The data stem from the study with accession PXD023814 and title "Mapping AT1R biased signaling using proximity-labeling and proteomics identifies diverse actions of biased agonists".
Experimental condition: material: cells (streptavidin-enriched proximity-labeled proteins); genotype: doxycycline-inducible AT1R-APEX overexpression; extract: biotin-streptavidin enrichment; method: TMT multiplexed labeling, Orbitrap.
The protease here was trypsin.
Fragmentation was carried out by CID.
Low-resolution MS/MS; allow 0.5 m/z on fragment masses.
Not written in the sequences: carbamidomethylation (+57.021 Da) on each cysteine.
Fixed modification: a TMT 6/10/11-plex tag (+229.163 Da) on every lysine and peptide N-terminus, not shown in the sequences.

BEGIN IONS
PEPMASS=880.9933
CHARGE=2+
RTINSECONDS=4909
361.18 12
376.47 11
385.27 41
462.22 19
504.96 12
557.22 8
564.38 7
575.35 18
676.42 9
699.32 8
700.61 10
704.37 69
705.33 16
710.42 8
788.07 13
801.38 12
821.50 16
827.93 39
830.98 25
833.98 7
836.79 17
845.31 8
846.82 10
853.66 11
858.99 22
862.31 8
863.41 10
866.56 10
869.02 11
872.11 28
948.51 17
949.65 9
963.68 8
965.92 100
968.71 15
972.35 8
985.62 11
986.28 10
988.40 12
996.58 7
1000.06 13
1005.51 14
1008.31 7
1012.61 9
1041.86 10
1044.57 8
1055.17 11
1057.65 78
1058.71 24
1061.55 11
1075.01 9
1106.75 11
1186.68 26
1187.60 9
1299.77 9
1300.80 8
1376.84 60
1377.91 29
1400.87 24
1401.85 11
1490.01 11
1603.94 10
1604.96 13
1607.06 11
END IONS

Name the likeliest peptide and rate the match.
#1 MTIEPFISLDLPR, 0.99

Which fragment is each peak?
b1 361.18
y3 385.27
b2 462.22
b3 575.35
a4 676.42
b4 704.37
b4 13C 705.33
b5 801.38
precursor-H2O²⁺ 872.11
b6 948.51
b6 13C 949.65
b7-NH3 1044.57
y9 1057.65
y9 13C 1058.71
b7 1061.55
y10 1186.68
y10 13C 1187.60
y11 1299.77
y11 13C 1300.80
b10 1376.84
b10 13C 1377.91
y12 1400.87
y12 13C 1401.85

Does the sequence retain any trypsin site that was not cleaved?
No.

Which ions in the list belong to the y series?
y3, y9, y10, y11 and y12.

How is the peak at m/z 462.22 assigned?
m/z 462.22 represents b2, namely the first 2 residues (MT), charge 1+.